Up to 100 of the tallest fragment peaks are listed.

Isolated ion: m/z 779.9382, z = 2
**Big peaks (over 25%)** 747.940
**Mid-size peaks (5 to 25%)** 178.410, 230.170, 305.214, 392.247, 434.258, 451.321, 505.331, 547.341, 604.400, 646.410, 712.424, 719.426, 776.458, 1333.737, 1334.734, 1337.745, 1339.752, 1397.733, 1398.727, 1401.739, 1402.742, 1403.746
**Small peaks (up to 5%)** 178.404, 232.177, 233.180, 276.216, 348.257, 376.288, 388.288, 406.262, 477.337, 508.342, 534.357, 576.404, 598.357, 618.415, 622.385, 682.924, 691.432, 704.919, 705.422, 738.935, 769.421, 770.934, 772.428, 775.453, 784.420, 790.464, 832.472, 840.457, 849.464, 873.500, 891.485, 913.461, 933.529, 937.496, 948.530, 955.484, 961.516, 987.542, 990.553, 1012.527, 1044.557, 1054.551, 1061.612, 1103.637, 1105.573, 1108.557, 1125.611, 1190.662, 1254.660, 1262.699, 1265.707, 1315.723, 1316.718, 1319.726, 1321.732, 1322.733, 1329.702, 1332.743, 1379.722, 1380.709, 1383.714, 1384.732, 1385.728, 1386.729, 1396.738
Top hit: (tmtpro)-ELVEGEM(ox)K(tmtpro) (probable, 90%)
Molecular formula: C55[13C]14H117N11[15N]4O22S
Precursor error: +3.1 ppm
Share of listed intensity explained: 39%
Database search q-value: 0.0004
Taxon: Homo sapiens
Stretches of unproven order: none
Annotation:
| m/z | ion |
|---|---|
| 305.214 | cleaved tag |
| 406.262 | a1+ |
| 434.258 | b1+ |
| 451.321 | y1+ |
| 534.357 | y2-CH4SO+ |
| 547.341 | b2+ |
| 598.357 | y2+ |
| 618.415 | a3+ |
| 646.410 | b3+ |
| 747.940 | precursor-CH4SO++ |
| 770.934 | precursor-H2O++ |
| 775.453 | b4+ |
| 784.420 | y4+ |
| 832.472 | b5+ |
| 849.464 | y5-CH4SO+ |
| 913.461 | y5+ |
| 933.529 | a6+ |
| 948.530 | y6-CH4SO+ |
| 961.516 | b6+ |
| 1012.527 | y6+ |
| 1044.557 | b7-CH4SO+ |
| 1061.612 | y7-CH4SO+ |
| 1108.557 | b7+ |
| 1125.611 | y7+ |

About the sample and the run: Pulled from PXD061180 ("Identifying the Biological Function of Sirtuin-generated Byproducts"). Biological source: Homo sapiens. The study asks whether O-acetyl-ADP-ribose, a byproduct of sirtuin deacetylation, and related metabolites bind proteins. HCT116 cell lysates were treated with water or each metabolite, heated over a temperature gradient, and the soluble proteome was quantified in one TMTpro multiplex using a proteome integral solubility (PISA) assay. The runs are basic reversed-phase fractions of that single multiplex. Sample details: strain: HCT116; material: cell lysate; extract: soluble fraction after 48-58 °C heat gradient; multiplexed treatments: water control, O-acetyl-ADP-ribose, ADP-ribose, nicotinamide, NAD, AMP (1 mM each). Proteolysis was carried out with trypsin. The instrument in this experiment was Orbitrap Fusion Lumos; ions were fragmented by HCD.